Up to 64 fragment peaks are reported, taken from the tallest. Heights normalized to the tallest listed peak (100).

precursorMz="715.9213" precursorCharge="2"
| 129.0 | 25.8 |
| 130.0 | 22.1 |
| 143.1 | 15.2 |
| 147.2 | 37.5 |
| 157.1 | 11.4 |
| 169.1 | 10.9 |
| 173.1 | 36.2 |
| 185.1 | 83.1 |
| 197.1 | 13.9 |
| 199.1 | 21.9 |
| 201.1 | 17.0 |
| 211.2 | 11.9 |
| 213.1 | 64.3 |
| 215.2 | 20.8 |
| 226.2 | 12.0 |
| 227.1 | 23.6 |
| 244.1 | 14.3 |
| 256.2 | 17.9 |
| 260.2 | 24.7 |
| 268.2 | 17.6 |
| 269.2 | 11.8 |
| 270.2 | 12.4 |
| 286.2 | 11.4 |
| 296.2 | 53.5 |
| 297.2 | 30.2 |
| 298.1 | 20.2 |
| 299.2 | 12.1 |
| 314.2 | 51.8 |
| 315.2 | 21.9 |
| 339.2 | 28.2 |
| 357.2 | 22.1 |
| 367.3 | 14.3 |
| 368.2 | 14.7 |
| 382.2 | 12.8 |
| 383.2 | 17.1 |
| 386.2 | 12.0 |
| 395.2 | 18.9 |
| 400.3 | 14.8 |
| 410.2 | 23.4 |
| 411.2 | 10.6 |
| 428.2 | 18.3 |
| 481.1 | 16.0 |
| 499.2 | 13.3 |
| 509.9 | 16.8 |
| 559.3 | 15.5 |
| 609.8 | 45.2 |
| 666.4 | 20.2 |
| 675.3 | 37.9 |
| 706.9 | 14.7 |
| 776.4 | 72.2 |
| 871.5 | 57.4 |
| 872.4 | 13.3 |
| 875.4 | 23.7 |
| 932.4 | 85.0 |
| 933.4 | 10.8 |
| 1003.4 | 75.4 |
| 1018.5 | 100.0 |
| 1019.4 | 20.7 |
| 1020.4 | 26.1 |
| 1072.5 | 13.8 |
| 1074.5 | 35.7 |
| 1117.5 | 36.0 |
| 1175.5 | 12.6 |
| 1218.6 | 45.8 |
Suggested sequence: VLTVFGTRPEAIK, moderate, 65% or VLTVFGTREPAIK, very weak, 30%
Observed mass: 1429.828 Da
Fragment assignments (top candidate):
- y1-H2O, 129.0
- y1, 147.2
- a2, 185.1
- b2, 213.1
- y2, 260.2
- a3, 286.2
- b3-H2O, 296.2
- b3, 314.2
- y6^2+, 357.2
- b4-H2O, 395.2
- y9^2+, 509.9
- y10^2+, 559.3
- y11^2+, 609.8
- y12^2+, 666.4
- precursor-H2O^2+, 706.9
- y8, 871.5
- y8 isotope, 872.4
- y9, 1018.5
- y9 isotope, 1019.4
- y10, 1117.5
- y11, 1218.6

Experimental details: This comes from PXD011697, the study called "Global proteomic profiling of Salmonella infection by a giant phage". Taxonomy: Salmonella phage SPN3US. Conditions of this sample: material: cells; medium: M9CA medium with glucose. enzyme=trypsin. Tandem mass spectra were obtained on Orbitrap Fusion Lumos. Expect fragment mass errors of up to 0.5 m/z.